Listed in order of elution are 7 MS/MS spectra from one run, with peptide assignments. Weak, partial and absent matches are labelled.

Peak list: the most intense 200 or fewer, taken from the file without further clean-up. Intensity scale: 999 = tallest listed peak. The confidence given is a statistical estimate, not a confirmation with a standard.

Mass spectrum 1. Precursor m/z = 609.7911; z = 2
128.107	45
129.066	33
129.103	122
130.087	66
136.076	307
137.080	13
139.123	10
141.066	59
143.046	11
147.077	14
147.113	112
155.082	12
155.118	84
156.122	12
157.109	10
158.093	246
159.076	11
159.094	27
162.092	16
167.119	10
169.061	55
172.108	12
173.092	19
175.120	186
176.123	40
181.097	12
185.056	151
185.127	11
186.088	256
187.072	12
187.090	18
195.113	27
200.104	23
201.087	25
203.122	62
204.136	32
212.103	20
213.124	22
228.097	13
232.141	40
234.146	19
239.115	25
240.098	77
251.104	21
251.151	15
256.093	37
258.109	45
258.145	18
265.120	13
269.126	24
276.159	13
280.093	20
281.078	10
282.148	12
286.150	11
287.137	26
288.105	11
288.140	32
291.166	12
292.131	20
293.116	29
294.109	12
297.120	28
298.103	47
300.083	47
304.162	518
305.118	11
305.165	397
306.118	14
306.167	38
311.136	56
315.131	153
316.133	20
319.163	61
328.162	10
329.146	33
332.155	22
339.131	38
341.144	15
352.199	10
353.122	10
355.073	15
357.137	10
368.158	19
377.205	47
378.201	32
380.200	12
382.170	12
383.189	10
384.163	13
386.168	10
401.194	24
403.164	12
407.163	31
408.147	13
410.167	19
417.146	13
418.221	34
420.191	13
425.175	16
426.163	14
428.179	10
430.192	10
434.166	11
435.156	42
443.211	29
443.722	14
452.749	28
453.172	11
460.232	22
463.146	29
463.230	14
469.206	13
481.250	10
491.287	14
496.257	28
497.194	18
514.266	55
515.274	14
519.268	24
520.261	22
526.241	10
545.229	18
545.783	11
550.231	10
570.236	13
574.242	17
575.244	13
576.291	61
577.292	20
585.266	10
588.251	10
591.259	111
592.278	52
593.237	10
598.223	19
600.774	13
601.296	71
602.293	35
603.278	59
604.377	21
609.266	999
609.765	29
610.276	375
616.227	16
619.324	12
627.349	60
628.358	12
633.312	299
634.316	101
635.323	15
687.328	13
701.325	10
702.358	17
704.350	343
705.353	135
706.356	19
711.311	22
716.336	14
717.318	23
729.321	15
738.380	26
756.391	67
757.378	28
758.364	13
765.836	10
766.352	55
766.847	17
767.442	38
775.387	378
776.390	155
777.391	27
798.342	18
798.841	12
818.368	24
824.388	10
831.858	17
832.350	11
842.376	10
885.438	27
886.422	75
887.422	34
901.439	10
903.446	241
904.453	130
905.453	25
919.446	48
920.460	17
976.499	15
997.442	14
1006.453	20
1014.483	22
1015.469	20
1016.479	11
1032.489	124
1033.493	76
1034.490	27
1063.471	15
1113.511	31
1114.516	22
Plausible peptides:
#1 NAEQAAGGTWGR with an M+1 precursor | 0.99
Order not fixed by the main ion series: N1-A2
Peaks accounted for: internal AG = 129.066, internal GT-H2O = 141.066, y1-H2O = 157.109, a2 = 158.093, internal GT = 159.076, imm. W = 159.094, b2-NH3 = 169.061, internal QA-CO = 172.108, internal AE-CO = 173.092, y1 = 175.120, y1 M+1 = 176.123, b2 = 186.088, b2 M+1 = 187.090, internal QA = 200.104, internal AE = 201.087, y2 = 232.141, internal EQ-H2O = 240.098, internal EQ = 258.109, a3 = 287.137, b3-H2O = 297.120, b3-NH3 = 298.103, internal AEQ-H2O = 311.136, b3 = 315.131, b3 M+1 = 316.133, internal QAAG = 328.162, internal AEQ = 329.146, y3-NH3 = 401.194, y3 = 418.221, b4-H2O = 425.175, b4-NH3 = 426.163, y4 = 519.268, y5 = 576.291, y5 M+1 = 577.292, b6 = 585.266, parent-NH3++ = 600.774, y6 = 633.312, y6 M+1 = 634.316, y6 M+2 = 635.323, y7-NH3 = 687.328, y7 = 704.350, y7 M+1 = 705.353, y7 M+2 = 706.356, y8-H2O = 757.378, y8-NH3 = 758.364, y8 = 775.387, y8 M+1 = 776.390, y8 M+2 = 777.391, y9-H2O = 885.438, y9-NH3 = 886.422, y9-NH3 M+1 = 887.422, y9 = 903.446, y9 M+1 = 904.453, y9 M+2 = 905.453, y10-H2O = 1014.483, y10-NH3 = 1015.469, y10-NH3 M+1 = 1016.479, y10 = 1032.489, y10 M+1 = 1033.493, y10 M+2 = 1034.490

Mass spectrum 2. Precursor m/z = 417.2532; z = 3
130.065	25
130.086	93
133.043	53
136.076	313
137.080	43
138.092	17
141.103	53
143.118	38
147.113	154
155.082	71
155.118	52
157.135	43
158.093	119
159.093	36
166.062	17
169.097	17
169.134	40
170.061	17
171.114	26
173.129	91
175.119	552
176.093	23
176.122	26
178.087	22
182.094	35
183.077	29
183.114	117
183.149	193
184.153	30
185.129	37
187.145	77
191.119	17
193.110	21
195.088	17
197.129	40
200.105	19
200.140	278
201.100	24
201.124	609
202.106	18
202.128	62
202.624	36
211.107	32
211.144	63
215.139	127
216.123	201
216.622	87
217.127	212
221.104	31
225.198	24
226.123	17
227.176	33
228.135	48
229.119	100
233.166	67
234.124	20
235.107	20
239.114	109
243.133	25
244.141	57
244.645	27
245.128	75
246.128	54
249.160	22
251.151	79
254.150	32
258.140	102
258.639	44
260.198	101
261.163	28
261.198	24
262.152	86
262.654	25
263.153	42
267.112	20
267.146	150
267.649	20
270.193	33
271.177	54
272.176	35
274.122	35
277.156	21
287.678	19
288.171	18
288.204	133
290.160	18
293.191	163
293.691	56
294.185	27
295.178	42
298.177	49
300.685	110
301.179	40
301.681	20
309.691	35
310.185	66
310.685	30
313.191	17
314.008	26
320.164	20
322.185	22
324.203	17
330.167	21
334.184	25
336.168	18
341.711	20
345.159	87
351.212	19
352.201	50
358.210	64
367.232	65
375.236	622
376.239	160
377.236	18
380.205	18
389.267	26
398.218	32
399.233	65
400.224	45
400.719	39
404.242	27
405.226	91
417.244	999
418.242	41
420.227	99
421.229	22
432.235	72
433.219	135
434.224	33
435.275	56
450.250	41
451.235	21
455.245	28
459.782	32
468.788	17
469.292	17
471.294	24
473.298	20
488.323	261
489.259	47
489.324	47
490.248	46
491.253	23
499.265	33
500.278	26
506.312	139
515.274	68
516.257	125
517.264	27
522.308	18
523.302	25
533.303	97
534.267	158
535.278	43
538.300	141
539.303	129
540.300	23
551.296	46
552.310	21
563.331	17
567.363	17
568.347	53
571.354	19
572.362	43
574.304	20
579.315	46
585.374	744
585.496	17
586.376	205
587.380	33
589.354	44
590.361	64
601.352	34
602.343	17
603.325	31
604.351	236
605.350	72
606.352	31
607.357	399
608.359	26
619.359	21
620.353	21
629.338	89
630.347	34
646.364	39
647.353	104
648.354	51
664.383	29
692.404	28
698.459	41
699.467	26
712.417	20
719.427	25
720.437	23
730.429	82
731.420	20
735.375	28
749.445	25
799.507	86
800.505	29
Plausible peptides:
#1 QALHTLPISLR with an M+1 precursor | 0.99
Order not fixed by the main ion series: Q1-A2
Peaks accounted for: y1-NH3 = 158.093, y1 = 175.119, y1 M+1 = 176.122, b2-H2O = 182.094, b2-NH3 = 183.077, b2 = 200.105, b5-H2O++ = 267.146, b5-H2O++ M+1 = 267.649, y2-H2O = 270.193, y2-NH3 = 271.177, y2 = 288.204, y5++ = 293.191, y5++ M+1 = 293.691, b3-H2O = 295.178, internal PIS = 298.177, b3 = 313.191, internal LHT = 352.201, y3-NH3 = 358.210, y3 = 375.236, y3 M+1 = 376.239, b4-H2O = 432.235, b4-NH3 = 433.219, b4-NH3 M+1 = 434.224, b4 = 450.250, y8-H2O++ = 459.782, y8++ = 468.788, y8++ M+1 = 469.292, y4-NH3 = 471.294, y4 = 488.323, y4 M+1 = 489.324, a5 = 523.302, b5-NH3 = 534.267, b5 = 551.296, y5-H2O = 567.363, y5-NH3 = 568.347, y5 = 585.374, y5 M+1 = 586.376, y5 M+2 = 587.380, b6-H2O = 646.364, b6-NH3 = 647.353, b6-NH3 M+1 = 648.354, b6 = 664.383, y6 = 698.459, y6 M+1 = 699.467, y7 = 799.507, y7 M+1 = 800.505

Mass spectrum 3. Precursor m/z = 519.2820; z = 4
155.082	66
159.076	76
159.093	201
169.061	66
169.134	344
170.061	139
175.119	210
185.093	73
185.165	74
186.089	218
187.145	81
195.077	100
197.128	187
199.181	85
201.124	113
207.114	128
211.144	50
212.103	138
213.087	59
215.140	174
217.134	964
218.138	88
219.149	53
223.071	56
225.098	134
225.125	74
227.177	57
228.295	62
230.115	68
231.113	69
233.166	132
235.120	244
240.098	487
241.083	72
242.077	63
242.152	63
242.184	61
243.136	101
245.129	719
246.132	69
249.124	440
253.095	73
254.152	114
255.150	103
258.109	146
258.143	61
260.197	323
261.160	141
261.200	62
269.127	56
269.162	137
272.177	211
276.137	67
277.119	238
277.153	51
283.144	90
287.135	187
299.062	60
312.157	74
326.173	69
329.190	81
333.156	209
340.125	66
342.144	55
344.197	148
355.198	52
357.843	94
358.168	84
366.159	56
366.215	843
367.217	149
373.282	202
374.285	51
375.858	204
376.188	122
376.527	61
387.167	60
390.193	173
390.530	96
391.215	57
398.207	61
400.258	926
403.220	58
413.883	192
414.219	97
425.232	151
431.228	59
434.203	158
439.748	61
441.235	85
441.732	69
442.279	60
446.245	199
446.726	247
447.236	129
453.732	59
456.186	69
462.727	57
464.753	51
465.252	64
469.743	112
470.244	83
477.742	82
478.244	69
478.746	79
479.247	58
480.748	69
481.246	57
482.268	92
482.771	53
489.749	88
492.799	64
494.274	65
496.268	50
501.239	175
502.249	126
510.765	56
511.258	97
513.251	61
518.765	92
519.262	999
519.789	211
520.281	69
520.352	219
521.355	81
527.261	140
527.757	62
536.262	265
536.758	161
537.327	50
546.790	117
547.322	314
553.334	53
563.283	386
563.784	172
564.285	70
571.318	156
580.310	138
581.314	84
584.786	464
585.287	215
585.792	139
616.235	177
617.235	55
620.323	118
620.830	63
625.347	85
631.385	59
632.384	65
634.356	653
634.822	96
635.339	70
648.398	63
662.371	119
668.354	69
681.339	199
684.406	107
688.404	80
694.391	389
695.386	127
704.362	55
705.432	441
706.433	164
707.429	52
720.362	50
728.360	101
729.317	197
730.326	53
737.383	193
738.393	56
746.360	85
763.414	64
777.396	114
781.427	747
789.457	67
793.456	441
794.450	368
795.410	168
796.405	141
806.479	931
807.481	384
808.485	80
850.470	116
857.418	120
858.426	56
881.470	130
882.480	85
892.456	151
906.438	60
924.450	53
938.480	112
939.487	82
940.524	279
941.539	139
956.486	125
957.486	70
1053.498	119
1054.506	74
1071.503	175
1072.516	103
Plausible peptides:
#1 FESHDLKVDPVTGQFLLK with an M+1 precursor | 0.99
Order not fixed by the main ion series: S3-D5, G13-F15, L17-K18
Peaks accounted for: y3++ = 187.145, a2 = 249.124, y2 = 260.197, y2 M+1 = 261.200, internal TGQ-H2O = 269.127, b2 = 277.119, internal TGQ = 287.135, internal VDP = 312.157, internal GQF = 333.156, internal SHD = 340.125, internal PVTG = 355.198, b9+++ = 357.843, y3 = 373.282, y3 M+1 = 374.285, b10+++ = 390.193, b10+++ M+1 = 390.530, internal TGQF = 434.203, b8-H2O++ = 469.743, b8-H2O++ M+1 = 470.244, y17++++ = 482.268, y9-H2O++ = 492.799, internal HDLK = 494.274, b9++ = 536.262, b10++ = 584.786, b10++ M+1 = 585.287, b10++ M+2 = 585.792, b5 = 616.235, b5 M+1 = 617.235, y5-NH3 = 631.385, y5-NH3 M+1 = 632.384, y6-NH3 = 688.404, y6 = 705.432, y6 M+1 = 706.433, b6 = 729.317, b6 M+1 = 730.326, y7-NH3 = 789.457, y7 = 806.479, y7 M+1 = 807.481, y7 M+2 = 808.485, b7 = 857.418, b7 M+1 = 858.426, b8-H2O = 938.480, b8-H2O M+1 = 939.487, b8 = 956.486, b8 M+1 = 957.486, b9-H2O = 1053.498, b9-H2O M+1 = 1054.506

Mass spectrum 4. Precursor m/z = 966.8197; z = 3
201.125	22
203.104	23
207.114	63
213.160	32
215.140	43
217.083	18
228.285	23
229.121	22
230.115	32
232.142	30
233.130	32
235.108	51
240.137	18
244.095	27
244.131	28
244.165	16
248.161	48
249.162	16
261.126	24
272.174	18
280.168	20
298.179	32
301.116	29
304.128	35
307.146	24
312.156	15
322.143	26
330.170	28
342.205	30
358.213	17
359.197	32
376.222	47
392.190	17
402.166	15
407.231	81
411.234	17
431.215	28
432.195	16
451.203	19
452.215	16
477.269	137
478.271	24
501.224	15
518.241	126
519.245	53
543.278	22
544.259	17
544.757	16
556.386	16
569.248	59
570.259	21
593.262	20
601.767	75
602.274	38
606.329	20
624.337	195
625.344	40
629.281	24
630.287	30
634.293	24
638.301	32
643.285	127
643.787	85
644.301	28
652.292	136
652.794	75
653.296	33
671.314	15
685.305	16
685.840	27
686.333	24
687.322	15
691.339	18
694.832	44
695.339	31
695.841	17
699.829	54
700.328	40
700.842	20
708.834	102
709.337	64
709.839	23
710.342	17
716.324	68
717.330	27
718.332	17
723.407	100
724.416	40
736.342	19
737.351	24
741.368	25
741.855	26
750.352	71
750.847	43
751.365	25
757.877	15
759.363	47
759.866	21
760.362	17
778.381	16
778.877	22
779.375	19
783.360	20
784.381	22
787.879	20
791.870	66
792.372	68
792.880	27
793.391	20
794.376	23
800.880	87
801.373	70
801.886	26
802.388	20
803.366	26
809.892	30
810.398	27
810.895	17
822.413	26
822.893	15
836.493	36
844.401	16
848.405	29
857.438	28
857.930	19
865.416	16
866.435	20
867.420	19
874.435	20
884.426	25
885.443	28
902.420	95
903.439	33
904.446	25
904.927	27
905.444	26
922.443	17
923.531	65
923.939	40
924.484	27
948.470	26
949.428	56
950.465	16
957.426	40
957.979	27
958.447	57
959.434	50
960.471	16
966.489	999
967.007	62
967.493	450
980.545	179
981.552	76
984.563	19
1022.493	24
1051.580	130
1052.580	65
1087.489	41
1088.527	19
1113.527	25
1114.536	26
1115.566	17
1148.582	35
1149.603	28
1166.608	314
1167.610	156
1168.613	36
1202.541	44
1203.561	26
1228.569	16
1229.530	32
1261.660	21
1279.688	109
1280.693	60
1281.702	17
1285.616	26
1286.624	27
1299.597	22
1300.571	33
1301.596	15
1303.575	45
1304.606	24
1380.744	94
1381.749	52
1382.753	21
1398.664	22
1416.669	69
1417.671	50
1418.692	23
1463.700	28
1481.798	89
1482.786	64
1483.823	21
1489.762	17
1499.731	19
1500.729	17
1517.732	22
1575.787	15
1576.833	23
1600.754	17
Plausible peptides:
#1 KDGMHFSVGQDTLTTIDAGSLVFTQTK with an M+1 precursor | 0.99
Organism: Bombyx mori
Order not fixed by the main ion series: K1-D2, G3-M4, T26-K27
Peaks accounted for: internal SL = 201.125, internal TT = 203.104, internal FS-CO = 207.114, internal LV = 213.160, internal TL = 215.140, internal DT = 217.083, internal ID = 229.121, internal TQ = 230.115, internal FS = 235.108, internal QD = 244.095, b2 = 244.131, y2 = 248.161, y2 M+1 = 249.162, internal GQD = 301.116, y3-H2O = 358.213, y3-NH3 = 359.197, y3 = 376.222, internal GQDT = 402.166, internal DTLT = 431.215, b4 = 432.195, y4 = 477.269, y4 M+1 = 478.271, b10++ = 544.259, b10++ M+1 = 544.757, b5 = 569.248, b11-NH3++ = 593.262, b11++ = 601.767, b11++ M+1 = 602.274, y5-H2O = 606.329, y5 = 624.337, y5 M+1 = 625.344, b12-H2O++ = 643.285, b12-H2O++ M+1 = 643.787, b12++ = 652.292, b12++ M+1 = 652.794, b12++ M+2 = 653.296, b13-H2O++ = 699.829, b13-H2O++ M+1 = 700.328, b13++ = 708.834, b13++ M+1 = 709.337, b13++ M+2 = 709.839, b13++ M+3 = 710.342, b6 = 716.324, b6 M+1 = 717.330, b6 M+2 = 718.332, y6 = 723.407, y6 M+1 = 724.416, b14-H2O++ = 750.352, b14-H2O++ M+1 = 750.847, b14++ = 759.363, b14++ M+1 = 759.866, b14++ M+2 = 760.362, b15-H2O++ = 800.880, b7 = 803.366, b15++ = 809.892, b15++ M+1 = 810.398, b15++ M+2 = 810.895, y7 = 836.493, b16++ = 866.435, b8-H2O = 884.426, y25+++ = 885.443, b8 = 902.420, y8 = 923.531, b17++ = 923.939, b18-H2O++ = 950.465, b9 = 959.434, parent-H2O+++ = 960.471, parent+++ = 966.489, y9 = 980.545, y9 M+1 = 981.552, b20-H2O++ = 1022.493, y10 = 1051.580, y10 M+1 = 1052.580, b10 = 1087.489, y11-H2O = 1148.582, y11-NH3 = 1149.603, y11 = 1166.608, y11 M+1 = 1167.610, y11 M+2 = 1168.613, b11 = 1202.541, y12-H2O = 1261.660, y12 = 1279.688, y12 M+1 = 1280.693, y12 M+2 = 1281.702, b12 = 1303.575, y13 = 1380.744, y13 M+1 = 1381.749, y13 M+2 = 1382.753, b13-H2O = 1398.664, b13 = 1416.669, b13 M+1 = 1417.671, y14 = 1481.798, b14 = 1517.732, b15-H2O = 1600.754

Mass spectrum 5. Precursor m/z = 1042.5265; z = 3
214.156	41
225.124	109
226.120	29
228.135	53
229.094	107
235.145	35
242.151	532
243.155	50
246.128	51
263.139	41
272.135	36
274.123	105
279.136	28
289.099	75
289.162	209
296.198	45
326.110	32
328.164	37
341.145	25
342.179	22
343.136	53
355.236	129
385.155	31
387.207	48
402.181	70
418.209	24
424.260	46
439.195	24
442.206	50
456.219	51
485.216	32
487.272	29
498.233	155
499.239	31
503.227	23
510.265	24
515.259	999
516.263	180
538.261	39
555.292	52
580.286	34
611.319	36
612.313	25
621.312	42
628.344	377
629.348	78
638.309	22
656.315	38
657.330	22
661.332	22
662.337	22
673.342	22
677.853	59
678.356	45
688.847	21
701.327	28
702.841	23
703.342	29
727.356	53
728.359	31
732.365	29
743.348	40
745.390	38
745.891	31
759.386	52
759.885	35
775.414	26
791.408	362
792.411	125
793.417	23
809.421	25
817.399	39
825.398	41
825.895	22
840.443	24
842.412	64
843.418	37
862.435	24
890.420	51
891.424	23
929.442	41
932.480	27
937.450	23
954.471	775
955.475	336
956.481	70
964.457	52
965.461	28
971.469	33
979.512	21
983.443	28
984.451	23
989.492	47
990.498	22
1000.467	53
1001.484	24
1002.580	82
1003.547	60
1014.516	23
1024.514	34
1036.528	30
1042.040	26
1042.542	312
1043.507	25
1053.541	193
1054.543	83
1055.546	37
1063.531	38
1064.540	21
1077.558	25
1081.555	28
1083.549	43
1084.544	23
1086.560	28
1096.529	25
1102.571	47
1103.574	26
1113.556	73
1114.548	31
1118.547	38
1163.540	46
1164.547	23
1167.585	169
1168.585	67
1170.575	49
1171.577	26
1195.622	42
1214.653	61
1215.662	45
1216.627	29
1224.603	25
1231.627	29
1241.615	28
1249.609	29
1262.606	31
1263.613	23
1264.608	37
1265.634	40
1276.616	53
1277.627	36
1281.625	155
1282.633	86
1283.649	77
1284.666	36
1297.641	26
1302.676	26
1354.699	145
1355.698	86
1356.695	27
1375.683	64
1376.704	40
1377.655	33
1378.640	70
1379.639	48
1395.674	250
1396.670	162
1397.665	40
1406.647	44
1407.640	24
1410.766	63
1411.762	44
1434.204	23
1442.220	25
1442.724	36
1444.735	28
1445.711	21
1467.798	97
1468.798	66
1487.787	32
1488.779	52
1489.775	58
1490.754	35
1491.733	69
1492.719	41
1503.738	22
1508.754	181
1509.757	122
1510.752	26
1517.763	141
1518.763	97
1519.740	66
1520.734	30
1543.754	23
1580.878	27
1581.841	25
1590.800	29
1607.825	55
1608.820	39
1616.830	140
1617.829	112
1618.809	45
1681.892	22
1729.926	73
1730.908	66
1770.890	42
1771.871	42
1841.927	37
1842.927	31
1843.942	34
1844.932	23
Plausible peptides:
#1 LQLC[Carbamidomethyl]IFGGGHSLAYVLNNNVYYLPENR with an M+1 precursor | 0.99
Organism: Bombyx mori
Order not fixed by the main ion series: L1-Q2, C4-F6, G7-H10, Y22-P24, N26-R27
Peaks accounted for: a2 = 214.156, b2-NH3 = 225.124, internal LN = 228.135, internal NN = 229.094, internal YV-CO = 235.145, b2 = 242.151, b2 M+1 = 243.155, internal LC[Carbamidomethyl]-CO = 246.128, internal YV = 263.139, y2-NH3 = 272.135, internal LC[Carbamidomethyl] = 274.123, y2 = 289.162, internal NNV = 328.164, internal PEN = 341.145, internal LNN = 342.179, internal NNN = 343.136, b3 = 355.236, internal LC[Carbamidomethyl]I = 387.207, internal QLC[Carbamidomethyl] = 402.181, y3 = 418.209, internal NNNV = 442.206, internal LNNN = 456.219, b5-NH3 = 611.319, b13++ = 677.853, b13++ M+1 = 678.356, b14++ = 759.386, b14++ M+1 = 759.885, b6 = 775.414, y6 = 791.408, y6 M+1 = 792.411, y6 M+2 = 793.417, y7-NH3 = 937.450, y7 = 954.471, y7 M+1 = 955.475, y7 M+2 = 956.481, b18++ = 979.512, b19++ = 1036.528, y8 = 1053.541, y8 M+1 = 1054.543, a10 = 1055.546, b20-NH3++ = 1077.558, b10 = 1083.549, b10 M+1 = 1084.544, y9 = 1167.585, y9 M+1 = 1168.585, b11 = 1170.575, b11 M+1 = 1171.577, y10-NH3 = 1264.608, y10 = 1281.625, y10 M+1 = 1282.633, b13 = 1354.699, b13 M+1 = 1355.698, b13 M+2 = 1356.695, y11-H2O = 1377.655, y11-NH3 = 1378.640, y11-NH3 M+1 = 1379.639, y11 = 1395.674, y11 M+1 = 1396.670, y11 M+2 = 1397.665, y25++ = 1442.220, y25++ M+1 = 1442.724, a14 = 1489.775, y12-H2O = 1490.754, y12-NH3 = 1491.733, y12 = 1508.754, y12 M+1 = 1509.757, y12 M+2 = 1510.752, b14 = 1517.763, b14 M+1 = 1518.763, y13-NH3 = 1590.800, y13 = 1607.825, y13 M+1 = 1608.820, b15 = 1616.830, b15 M+1 = 1617.829, b16 = 1729.926, y14 = 1770.890, y15 = 1841.927, y15 M+1 = 1842.927, y15 M+2 = 1843.942, y15 M+3 = 1844.932

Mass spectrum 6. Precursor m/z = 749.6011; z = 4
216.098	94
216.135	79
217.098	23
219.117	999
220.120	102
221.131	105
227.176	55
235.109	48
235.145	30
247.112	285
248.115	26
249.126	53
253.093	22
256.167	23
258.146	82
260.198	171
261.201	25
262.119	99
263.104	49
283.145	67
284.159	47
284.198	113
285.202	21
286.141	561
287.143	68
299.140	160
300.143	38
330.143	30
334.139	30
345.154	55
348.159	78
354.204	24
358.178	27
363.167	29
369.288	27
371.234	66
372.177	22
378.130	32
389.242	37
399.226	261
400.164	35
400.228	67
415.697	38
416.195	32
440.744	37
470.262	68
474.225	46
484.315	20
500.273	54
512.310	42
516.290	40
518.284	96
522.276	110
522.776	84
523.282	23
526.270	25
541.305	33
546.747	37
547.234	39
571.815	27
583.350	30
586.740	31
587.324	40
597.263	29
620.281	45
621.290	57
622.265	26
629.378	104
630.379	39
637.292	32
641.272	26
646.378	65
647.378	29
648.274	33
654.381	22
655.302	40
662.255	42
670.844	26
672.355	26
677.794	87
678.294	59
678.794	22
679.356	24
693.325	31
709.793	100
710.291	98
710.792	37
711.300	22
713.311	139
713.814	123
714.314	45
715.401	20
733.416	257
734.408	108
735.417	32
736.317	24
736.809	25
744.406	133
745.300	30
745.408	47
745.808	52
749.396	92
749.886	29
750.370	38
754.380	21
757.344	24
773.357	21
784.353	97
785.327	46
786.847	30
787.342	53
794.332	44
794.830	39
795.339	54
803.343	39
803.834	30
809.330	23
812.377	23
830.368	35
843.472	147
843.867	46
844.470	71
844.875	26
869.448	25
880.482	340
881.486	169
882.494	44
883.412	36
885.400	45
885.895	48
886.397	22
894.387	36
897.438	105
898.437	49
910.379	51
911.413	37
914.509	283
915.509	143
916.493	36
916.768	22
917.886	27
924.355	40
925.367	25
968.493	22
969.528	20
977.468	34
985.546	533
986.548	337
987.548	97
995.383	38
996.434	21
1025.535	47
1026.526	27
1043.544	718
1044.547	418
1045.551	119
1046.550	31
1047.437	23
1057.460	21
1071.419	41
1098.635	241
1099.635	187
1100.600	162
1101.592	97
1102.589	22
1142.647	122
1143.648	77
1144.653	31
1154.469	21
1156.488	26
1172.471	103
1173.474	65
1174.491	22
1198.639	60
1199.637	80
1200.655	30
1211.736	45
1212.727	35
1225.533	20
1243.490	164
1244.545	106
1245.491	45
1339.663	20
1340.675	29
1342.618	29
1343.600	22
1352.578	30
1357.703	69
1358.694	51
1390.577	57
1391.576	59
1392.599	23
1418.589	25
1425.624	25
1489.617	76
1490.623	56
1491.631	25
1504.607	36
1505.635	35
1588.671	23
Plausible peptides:
#1 M[Oxidation]VTFFDHFDFDAFNTVYFSKEELK with an M+2 precursor | 0.99
Order not fixed by the main ion series: M1-V2, F4-H7, F8-D9, F10-D11, N14-T15, L23-K24
Peaks accounted for: a2 = 219.117, a2 M+1 = 220.120, b2 = 247.112, b2 M+1 = 248.115, y2 = 260.198, y2 M+1 = 261.201, b3-CH4SO = 284.159, internal FDA = 334.139, b3 = 348.159, internal FNT = 363.167, y3-H2O = 371.234, internal EEL = 372.177, internal DFD = 378.130, y3 = 389.242, internal FDH = 400.164, y7++ = 440.744, y4-H2O = 500.273, y4 = 518.284, y8++ = 522.276, y8++ M+1 = 522.776, y8++ M+2 = 523.282, internal YFSK = 526.270, internal FFDH = 547.234, y9++ = 571.815, y5 = 646.378, y5 M+1 = 647.378, y11-NH3++ = 670.844, y11++ = 679.356, b6-CH4SO = 693.325, b11++ = 709.793, b11++ M+1 = 710.291, b11++ M+2 = 710.792, b11++ M+3 = 711.300, y6-H2O = 715.401, y6 = 733.416, y7 = 880.482, y7 M+1 = 881.486, y7 M+2 = 882.494, b7 = 894.387, b15-NH3++ = 917.886, y8-H2O = 1025.535, y8-NH3 = 1026.526, y8 = 1043.544, y8 M+1 = 1044.547, y8 M+2 = 1045.551, y8 M+3 = 1046.550, b17++ = 1057.460, b9 = 1156.488, y11-NH3 = 1340.675, y11 = 1357.703, a11 = 1390.577, a11 M+1 = 1391.576, b11 = 1418.589, b12-CH4SO = 1425.624, b12 = 1489.617, b12 M+1 = 1490.623, b12 M+2 = 1491.631

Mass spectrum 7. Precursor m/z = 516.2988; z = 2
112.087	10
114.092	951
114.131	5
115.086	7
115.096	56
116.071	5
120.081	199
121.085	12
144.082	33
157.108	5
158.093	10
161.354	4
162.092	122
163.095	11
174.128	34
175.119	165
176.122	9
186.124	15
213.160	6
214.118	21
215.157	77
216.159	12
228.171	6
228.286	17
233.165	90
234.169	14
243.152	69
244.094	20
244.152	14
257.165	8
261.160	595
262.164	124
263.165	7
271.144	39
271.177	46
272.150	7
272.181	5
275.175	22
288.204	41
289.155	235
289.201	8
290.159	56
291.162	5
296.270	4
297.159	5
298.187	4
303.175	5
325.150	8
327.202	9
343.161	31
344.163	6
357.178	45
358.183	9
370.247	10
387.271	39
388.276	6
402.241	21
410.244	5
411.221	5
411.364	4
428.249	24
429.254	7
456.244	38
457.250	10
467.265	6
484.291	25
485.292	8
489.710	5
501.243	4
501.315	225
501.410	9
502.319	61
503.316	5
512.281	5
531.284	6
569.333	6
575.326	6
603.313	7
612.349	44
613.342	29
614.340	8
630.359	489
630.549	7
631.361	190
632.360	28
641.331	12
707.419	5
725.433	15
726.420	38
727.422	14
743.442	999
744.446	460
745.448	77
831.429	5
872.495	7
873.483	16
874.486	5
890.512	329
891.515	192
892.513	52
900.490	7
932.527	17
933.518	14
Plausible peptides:
#1 [Acetyl]-VFLENVIR | 0.80
Peaks accounted for: imm. R-NH3 = 112.087, a1 = 114.092, a1 M+1 = 115.096, imm. F = 120.081, imm. F M+1 = 121.085, y1-H2O = 157.108, y1-NH3 = 158.093, y1 = 175.119, y1 M+1 = 176.122, internal NV-CO = 186.124, internal VI = 213.160, internal NV = 214.118, internal EN = 244.094, a2 = 261.160, a2 M+1 = 262.164, a2 M+2 = 263.165, b2-H2O = 271.144, y2-NH3 = 271.177, b2-H2O M+1 = 272.150, y2-NH3 M+1 = 272.181, y2 = 288.204, b2 = 289.155, b2 M+1 = 290.159, b2 M+2 = 291.162, internal ENV-H2O = 325.150, internal NVI = 327.202, internal ENV = 343.161, internal ENV M+1 = 344.163, internal LEN = 357.178, internal LEN M+1 = 358.183, y3-NH3 = 370.247, y3 = 387.271, y3 M+1 = 388.276, b3 = 402.241, internal LENV = 456.244, internal LENV M+1 = 457.250, y4-NH3 = 484.291, y4-NH3 M+1 = 485.292, y4 = 501.315, y4 M+1 = 502.319, b4 = 531.284, y5-H2O = 612.349, y5 = 630.359, y5 M+1 = 631.361, y5 M+2 = 632.360, y6-H2O = 725.433, y6-NH3 = 726.420, y6-NH3 M+1 = 727.422, y6 = 743.442, y6 M+1 = 744.446, y6 M+2 = 745.448, y7-H2O = 872.495, y7-NH3 = 873.483, y7-NH3 M+1 = 874.486, y7 = 890.512, y7 M+1 = 891.515, y7 M+2 = 892.513

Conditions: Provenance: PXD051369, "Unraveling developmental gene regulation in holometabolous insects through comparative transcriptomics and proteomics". Sampled organism(s): Bombyx mori. Sample conditions: material: whole animal; time: pupa, day 3 post-pupation; stage: pupa. Enzymatic digestion was performed using trypsin. Peptides were fragmented with HCD and the spectra were recorded on Orbitrap Exploris 480.